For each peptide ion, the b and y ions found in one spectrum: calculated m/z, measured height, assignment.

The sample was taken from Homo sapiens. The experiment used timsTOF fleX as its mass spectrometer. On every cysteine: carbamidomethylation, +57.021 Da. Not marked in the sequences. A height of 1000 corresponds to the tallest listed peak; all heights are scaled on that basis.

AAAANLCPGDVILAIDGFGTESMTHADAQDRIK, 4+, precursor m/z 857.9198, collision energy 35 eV
  (399.199, 252) (b5)
  (512.283, 550) (b6)
  (577.799, 437) (y10^2+)
  (643.320, 417) (y11^2+)
  (672.313, 119) (b7)
  (686.836, 152) (y12^2+)
  (730.421, 79) (y6)
  (751.357, 126) (y13^2+)
  (801.881, 305) (y14^2+)
  (826.388, 60) (b9)
  (830.391, 523) (y15^2+)
  (845.448, 79) (y7)
  (903.926, 411) (y16^2+)
  (932.436, 569) (y17^2+)
  (941.415, 305) (b10)
  (989.950, 1000) (y18^2+)
  (1040.483, 417) (b11)
  (1046.492, 384) (y19^2+)
  (1072.520, 391) (y30^3+)
  (1082.010, 391) (y20^2+)
  (1138.552, 358) (y21^2+)
  (1153.567, 305) (b12)
  (1195.094, 457) (y22^2+)
  (1266.651, 271) (b13)
  (1337.688, 232) (b14)

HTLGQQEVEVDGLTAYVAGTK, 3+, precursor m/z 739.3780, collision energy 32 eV
  (376.219, 603) (y4)
  (397.693, 382) (b7^2+)
  (447.227, 580) (b8^2+)
  (475.287, 198) (y5)
  (511.749, 160) (b9^2+)
  (537.278, 321) (b5)
  (561.283, 702) (b10^2+)
  (597.822, 405) (y12^2+)
  (638.351, 443) (y6)
  (647.307, 389) (b12^2+)
  (662.343, 641) (y13^2+)
  (665.337, 511) (b6)
  (703.849, 817) (b13^2+)
  (709.388, 763) (y7)
  (711.877, 397) (y14^2+)
  (754.373, 611) (b14^2+)
  (776.399, 412) (y15^2+)
  (794.379, 1000) (b7)
  (810.436, 382) (y8)
  (871.423, 275) (b16^2+)
  (893.448, 443) (b8)
  (920.957, 603) (b17^2+)
  (923.520, 168) (y9)
  (980.541, 450) (y10)
  (1022.490, 565) (b9)
  (1035.510, 229) (b20^2+)
  (1095.568, 298) (y11)
  (1121.559, 412) (b10)
  (1194.636, 328) (y12)
  (1236.585, 359) (b11)
  (1293.607, 275) (b12)
  (1323.679, 405) (y13)

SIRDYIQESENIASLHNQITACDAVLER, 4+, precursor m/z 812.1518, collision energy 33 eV
  (417.246, 84) (y3)
  (503.254, 1000) (b8^2+)
  (587.351, 445) (y5)
  (702.378, 428) (y6)
  (724.854, 891) (b12^2+)
  (748.399, 185) (b6)
  (760.373, 555) (b13^2+)
  (862.409, 294) (y7)
  (863.931, 580) (y15^2+)
  (876.457, 630) (b7)
  (899.449, 428) (y16^2+)
  (933.446, 193) (y8)
  (955.991, 479) (y17^2+)
  (1005.500, 622) (b8)
  (1013.013, 361) (y18^2+)
  (1034.494, 386) (y9)
  (1050.011, 546) (b18^2+)
  (1106.553, 529) (b19^2+)
  (1147.578, 622) (y10)
  (1185.571, 370) (y21^2+)
  (1272.611, 336) (b22^2+)